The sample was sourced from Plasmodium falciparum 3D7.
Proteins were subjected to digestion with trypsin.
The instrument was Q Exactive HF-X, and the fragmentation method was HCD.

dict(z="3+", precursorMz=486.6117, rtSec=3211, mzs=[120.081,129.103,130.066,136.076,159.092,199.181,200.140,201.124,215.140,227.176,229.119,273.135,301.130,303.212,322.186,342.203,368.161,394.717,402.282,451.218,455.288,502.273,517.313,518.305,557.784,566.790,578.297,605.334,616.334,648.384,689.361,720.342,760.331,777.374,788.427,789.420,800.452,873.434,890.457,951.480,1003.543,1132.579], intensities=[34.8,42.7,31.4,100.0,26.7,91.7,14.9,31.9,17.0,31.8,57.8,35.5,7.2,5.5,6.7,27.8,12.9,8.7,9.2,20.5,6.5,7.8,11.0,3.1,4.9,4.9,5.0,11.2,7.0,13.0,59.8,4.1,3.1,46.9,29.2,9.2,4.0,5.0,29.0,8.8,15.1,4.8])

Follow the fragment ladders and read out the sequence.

With a charge of 3+, the precursor at m/z 486.6117 amounts to 1456.813 Da as a neutral molecule.

The y series goes from the C-terminus, and its starting value is water plus a proton (19.018):
y? 605.334: +586.316 = residues left unassigned
y? 720.342: +115.008 = D
y? 777.374: +57.032 = G
y? 890.457: +113.083 = L/I
y? 1003.543: +113.086 = L/I
y? 1132.579: +129.036 = E
How far from the last y ion to MH+? 325.24 = residues left unassigned

With a proton (1.007) as the starting point, the b ladder from the N-terminus reads:
b2 227.176: +226.169 = tentatively L/I + L/I
b4 455.288: +228.112 = possibly D + L/I, or E + V, or M + P (order not shown)

The complement of y 1132.579 lies 99.07 from b 227.176: V

That gives [226.169]VELLGD[586.316]; these steps do not settle the rest. Each L may be isoleucine.

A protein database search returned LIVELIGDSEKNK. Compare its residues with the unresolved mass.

226.169 Da is LI, whose residues add up to 226.168.
586.316 Da is SEKNK, whose residues add up to 586.307.
The whole peptide comes to 1456.814 Da, against 1456.813 measured.

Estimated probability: 99%
Explained peaks:
  129.103 y1-H2O
  199.181 a2
  227.176 b2
  342.203 IVE internal
  455.288 b4
  502.273 y9²⁺
  557.784 y10-H2O²⁺
  566.790 y10²⁺
  605.334 y5
  616.334 y11²⁺
  720.342 y6
  777.374 y7
  873.434 y8-NH3
  890.457 y8
  1003.543 y9
  1132.579 y10
Likely interfering peptide: NWGFYVGDDVKR (3+), giving b2 301.130, y2 303.212, y3 402.282, y4 517.313, y6 689.361, y7 788.427